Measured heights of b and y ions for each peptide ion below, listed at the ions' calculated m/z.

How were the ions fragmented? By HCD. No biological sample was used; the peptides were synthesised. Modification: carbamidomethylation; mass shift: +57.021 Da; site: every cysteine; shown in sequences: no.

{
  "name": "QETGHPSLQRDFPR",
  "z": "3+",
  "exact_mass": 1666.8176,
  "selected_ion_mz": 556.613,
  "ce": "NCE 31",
  "productMz": [558.301, 705.865, 655.342, 419.240, 626.831, 770.387, 509.775, 258.108, 175.119, 272.172, 534.267, 466.259, 553.237, 409.717, 359.156, 625.300, 747.360, 1115.596, 416.178, 567.786, 345.688],
  "intensity": [100, 39, 15, 15, 8, 8, 4, 4, 3, 2, 2, 1, 1, 1, 1, 1, 1, 1, 1, 1, 1],
  "annotation": ["y9++", "y12++", "y11++", "y3", "y10++", "y13++", "y8++", "b2", "y1", "y2", "y4", "y7++", "b5", "y6++", "b3", "b11++", "b13++", "y9", "b4", "b10++", "y5++"]
}

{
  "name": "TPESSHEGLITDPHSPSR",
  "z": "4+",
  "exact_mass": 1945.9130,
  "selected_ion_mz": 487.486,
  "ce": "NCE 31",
  "productMz": [340.677, 446.236, 292.151, 359.204, 175.119, 583.295, 680.347, 199.108, 938.421, 413.172, 469.714, 615.962, 505.257, 590.309, 448.715, 634.294, 896.422, 320.140, 583.611, 526.256, 384.662, 328.150, 795.374, 576.780],
  "intensity": [100, 49, 26, 13, 11, 11, 10, 10, 8, 6, 6, 4, 4, 4, 3, 3, 3, 3, 3, 2, 2, 2, 2, 1],
  "annotation": ["y6++", "y4", "y5++", "y3", "y1", "y5", "y6", "b2", "b9", "b8++", "b9++", "y17+++", "y9++", "y11++", "y8++", "b12++", "y8", "b6++", "y16+++", "b10++", "b7++", "b3", "y7", "b11++"]
}

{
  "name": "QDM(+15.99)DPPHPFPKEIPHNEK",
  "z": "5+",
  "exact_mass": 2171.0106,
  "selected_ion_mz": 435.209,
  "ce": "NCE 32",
  "productMz": [624.310, 546.296, 668.356, 312.659, 390.198, 147.113, 527.257, 866.437, 523.944, 737.394, 445.907, 497.769, 556.295, 1091.584, 619.830, 491.593, 364.533, 369.201, 244.093, 994.532, 506.155, 433.722, 413.556, 276.155],
  "intensity": [100, 61, 38, 33, 26, 25, 24, 18, 15, 15, 13, 11, 11, 9, 9, 8, 8, 8, 7, 4, 4, 3, 2, 2],
  "annotation": ["y5", "y9++", "y11++", "y5++", "y3", "y1", "y4", "y7", "y13+++", "y6", "y11+++", "y8++", "y14+++", "y9", "y10++", "y12+++", "y9+++", "y6++", "b2", "y8", "b4", "y7++", "y10+++", "y2"]
}

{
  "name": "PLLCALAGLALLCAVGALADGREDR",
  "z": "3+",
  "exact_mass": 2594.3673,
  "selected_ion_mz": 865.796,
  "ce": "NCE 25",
  "productMz": [964.505, 928.986, 211.144, 1136.580, 843.933, 1021.047, 1193.122, 324.228, 1056.565, 668.380, 555.296, 316.659, 739.417, 808.415, 484.259, 900.475, 175.119, 796.439, 751.873],
  "intensity": [100, 99, 55, 50, 48, 46, 43, 41, 40, 30, 27, 24, 23, 19, 17, 15, 12, 11, 9],
  "annotation": ["y19++", "y18++", "b2", "y22++", "y16++", "y20++", "y23++", "b3", "y21++", "b6", "b5", "y5++", "b7", "y15++", "b4", "y17++", "y1", "b8", "y14++"]
}

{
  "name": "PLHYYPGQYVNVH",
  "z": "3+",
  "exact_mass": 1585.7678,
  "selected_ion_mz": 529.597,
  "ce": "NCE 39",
  "productMz": [156.077, 348.203, 511.266, 255.145, 369.188, 674.330, 468.257, 631.320, 828.404, 816.400, 337.668, 956.462, 457.230, 211.144, 759.378, 386.195, 316.164, 913.453, 414.706, 234.632, 771.382, 478.735, 174.605],
  "intensity": [100, 45, 28, 26, 26, 19, 19, 10, 4, 3, 3, 2, 2, 2, 1, 1, 1, 1, 1, 1, 1, 1, 1],
  "annotation": ["y1", "b3", "b4", "y2", "y3", "b5", "y4", "y5", "b7", "y7", "b5++", "b8", "y8++", "b2", "y6", "b6++", "y5++", "y8", "b7++", "y4++", "b6", "b8++", "b3++"]
}

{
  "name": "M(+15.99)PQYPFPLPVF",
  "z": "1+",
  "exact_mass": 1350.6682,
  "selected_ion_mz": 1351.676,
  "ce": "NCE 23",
  "productMz": [816.465, 990.475, 780.339, 979.529, 572.344, 1186.597, 1107.587, 536.217, 362.207, 1204.640, 633.270, 373.154, 719.413, 1087.528, 245.095, 877.391],
  "intensity": [100, 63, 40, 28, 26, 22, 22, 19, 11, 4, 4, 3, 2, 2, 2, 2],
  "annotation": ["y7", "b8", "b6", "y8", "y5", "b10", "y9", "b4", "y3", "y10", "b5", "b3", "y6", "b9", "b2", "b7"]
}

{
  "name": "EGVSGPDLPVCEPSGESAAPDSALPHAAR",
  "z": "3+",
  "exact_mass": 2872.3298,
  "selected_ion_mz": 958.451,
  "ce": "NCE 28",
  "productMz": [1034.538, 1059.997, 551.305, 517.773, 755.357, 817.400, 1105.575, 822.458, 1222.579, 1240.551, 553.291, 1251.090, 187.071, 951.478, 961.937, 1294.606, 1263.644, 1633.793, 664.389, 286.140, 175.119, 1116.539, 937.485, 1176.612, 246.156, 317.193, 276.156, 735.426, 881.921, 642.273, 373.172, 430.193, 1839.807, 1111.509, 632.326, 411.733, 725.358],
  "intensity": [100, 65, 65, 52, 38, 22, 17, 17, 16, 16, 15, 13, 12, 10, 10, 10, 10, 9, 9, 9, 8, 7, 7, 7, 7, 6, 5, 5, 5, 5, 4, 4, 3, 3, 3, 3, 2],
  "annotation": ["y10", "y21++", "y5", "y10++", "b8", "y17++", "y11", "y8", "y24++", "b12", "y11++", "y25++", "b2", "b10", "y19++", "y26++", "y13", "y17", "y6", "b3", "y1", "y22++", "y9", "y12", "y2", "y3", "y5++", "y7", "y18++", "b7", "b4", "b5", "b19", "b11", "y13++", "y8++", "y15++"]
}

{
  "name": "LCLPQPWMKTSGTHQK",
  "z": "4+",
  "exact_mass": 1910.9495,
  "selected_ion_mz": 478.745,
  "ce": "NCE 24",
  "productMz": [650.827, 509.258, 509.261, 274.122, 546.952, 763.383, 387.206, 434.220, 602.301, 657.331, 758.379, 612.317, 147.113, 600.296, 484.259, 714.856, 570.299, 886.474, 1017.515, 275.171],
  "intensity": [100, 62, 62, 41, 34, 29, 25, 23, 10, 6, 6, 6, 5, 5, 5, 2, 2, 2, 2, 2],
  "annotation": ["y11++", "y13+++", "y9++", "b2", "y14+++", "y13++", "b3", "y11+++", "y10++", "y6", "y7", "b5", "y1", "y15+++", "b4", "y12++", "y5", "y8", "y9", "y2"]
}

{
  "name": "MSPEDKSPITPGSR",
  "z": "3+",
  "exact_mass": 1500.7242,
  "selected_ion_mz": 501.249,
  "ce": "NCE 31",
  "productMz": [416.225, 642.333, 517.273, 727.410, 208.616, 814.442, 219.080, 685.849, 529.285, 319.172, 259.140, 593.807, 175.119, 1057.564, 364.208, 630.357, 942.537, 471.772, 436.695, 775.329, 262.151, 493.237, 407.725, 1186.606],
  "intensity": [100, 67, 45, 43, 32, 24, 23, 22, 9, 8, 8, 8, 7, 6, 5, 5, 4, 4, 3, 3, 2, 2, 2, 1],
  "annotation": ["y4", "y12++", "y5", "y7", "y4++", "y8", "b2", "y13++", "y10++", "y3", "y5++", "y11++", "y1", "y10", "y7++", "y6", "y9", "y9++", "b8++", "b7", "y2", "b9++", "y8++", "y11"]
}

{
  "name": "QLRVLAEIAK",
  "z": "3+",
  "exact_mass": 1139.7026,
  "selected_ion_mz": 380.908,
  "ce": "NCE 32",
  "productMz": [218.150, 147.113, 531.314, 331.234, 460.277, 398.251, 497.319, 810.483, 506.829, 610.404, 450.287, 462.287, 644.398, 681.441, 199.629, 249.163, 166.121, 341.224, 497.806, 242.150, 305.705, 743.466, 266.160, 405.745, 994.604, 322.703, 923.567],
  "intensity": [100, 81, 47, 37, 26, 16, 15, 11, 9, 6, 6, 5, 5, 5, 2, 1, 1, 1, 1, 1, 1, 1, 1, 1, 1, 1, 1],
  "annotation": ["y2", "y1", "y5", "y3", "y4", "b3", "b4", "b7", "y9++", "b5", "y8++", "b8++", "y6", "b6", "b3++", "b4++", "y3++", "b6++", "b9++", "b2", "b5++", "y7", "y5++", "b7++", "b9", "y6++", "b8"]
}

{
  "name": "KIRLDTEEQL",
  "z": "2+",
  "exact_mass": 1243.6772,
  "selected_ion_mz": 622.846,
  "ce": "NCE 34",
  "productMz": [985.531, 856.489, 493.269, 557.299, 626.398, 428.748, 132.102, 260.160, 398.287, 1113.590, 727.446, 1003.505, 1116.589, 313.703, 364.227, 511.371, 389.203],
  "intensity": [100, 78, 64, 50, 48, 36, 27, 20, 13, 13, 12, 9, 6, 6, 6, 6, 2],
  "annotation": ["b8", "b7", "b8++", "b9++", "b5", "b7++", "y1", "y2", "b3", "b9", "b6", "y8", "y9", "b5++", "b6++", "b4", "y3"]
}

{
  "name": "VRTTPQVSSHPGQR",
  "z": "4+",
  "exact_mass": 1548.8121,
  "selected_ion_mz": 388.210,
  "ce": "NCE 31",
  "productMz": [457.252, 458.272, 384.691, 434.225, 683.383, 297.659, 229.130, 768.375, 360.199, 175.119, 594.311, 681.343, 256.177, 341.175, 357.224, 364.856, 365.196, 278.166, 303.178, 867.443, 547.291],
  "intensity": [100, 66, 22, 17, 14, 13, 13, 12, 11, 9, 8, 7, 5, 4, 4, 4, 3, 3, 1, 1, 1],
  "annotation": ["y4", "b4", "y7++", "y8++", "b6", "y5++", "y4++", "y7", "y3", "y1", "y5", "y6", "b2", "y6++", "b3", "y10+++", "b10+++", "b5++", "y2", "y8", "b10++"]
}

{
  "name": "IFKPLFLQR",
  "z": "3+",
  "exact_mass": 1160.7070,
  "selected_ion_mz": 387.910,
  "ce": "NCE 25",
  "productMz": [773.467, 387.237, 416.262, 451.285, 563.330, 303.178, 524.819, 676.414, 175.119, 746.460, 261.160, 599.392, 486.307, 282.169, 208.634, 373.734, 300.199],
  "intensity": [100, 28, 27, 21, 20, 16, 16, 6, 4, 4, 3, 3, 3, 2, 2, 1, 1],
  "annotation": ["y6", "y6++", "y3", "y7++", "y4", "y2", "y8++", "y5", "y1", "b6", "b2", "b5", "b4", "y4++", "y3++", "b6++", "b5++"]
}